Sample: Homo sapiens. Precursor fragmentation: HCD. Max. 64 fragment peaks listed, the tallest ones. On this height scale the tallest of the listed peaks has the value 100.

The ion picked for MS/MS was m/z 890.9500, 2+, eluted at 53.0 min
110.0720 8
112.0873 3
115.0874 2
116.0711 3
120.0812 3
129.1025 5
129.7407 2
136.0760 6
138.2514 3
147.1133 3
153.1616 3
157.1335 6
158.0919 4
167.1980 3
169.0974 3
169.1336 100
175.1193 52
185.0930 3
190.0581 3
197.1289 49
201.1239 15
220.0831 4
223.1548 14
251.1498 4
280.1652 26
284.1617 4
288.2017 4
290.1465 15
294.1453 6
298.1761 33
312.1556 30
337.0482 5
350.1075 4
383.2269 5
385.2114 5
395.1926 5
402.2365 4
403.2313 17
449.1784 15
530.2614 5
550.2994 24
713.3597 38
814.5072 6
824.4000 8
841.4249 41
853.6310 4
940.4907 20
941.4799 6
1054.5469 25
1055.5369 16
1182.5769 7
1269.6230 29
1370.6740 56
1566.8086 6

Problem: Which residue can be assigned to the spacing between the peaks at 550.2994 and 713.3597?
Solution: Taking the difference yields 163.0603, in agreement with tyrosine (Y), residue mass 163.0633.

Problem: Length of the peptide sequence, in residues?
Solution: Residue count: 15.

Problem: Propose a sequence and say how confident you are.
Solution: VDPVTSQNVQYFLDR (99%)

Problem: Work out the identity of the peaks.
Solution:
ion	m/z
imm(R-NH3)	112.0873
imm(F)	120.0812
imm(Y)	136.0760
y1-NH3	158.0919
int. PV-CO	169.1336
y1	175.1193
int. PV	197.1289
int. VT	201.1239
int. PVT-H2O	280.1652
a3	284.1617
y2	290.1465
b3-H2O	294.1453
int. PVT	298.1761
b3	312.1556
int. PVTS	385.2114
y3	403.2313
y4	550.2994
y5	713.3597
y6-NH3	824.4000
y6	841.4249
y10	1269.6230
y11	1370.6740
y13	1566.8086

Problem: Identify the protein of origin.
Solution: [Pyruvate dehydrogenase (acetyl-transferring)] kinase isozyme 1, mitochondrial (PDK1, Q15118), residues 169 to 183.

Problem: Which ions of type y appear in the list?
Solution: y1, y2, y3, y4, y5, y6, y10, y11 and y13.

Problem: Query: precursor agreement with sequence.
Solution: That is an error of +3.5 ppm, since the calculated m/z is 890.9469.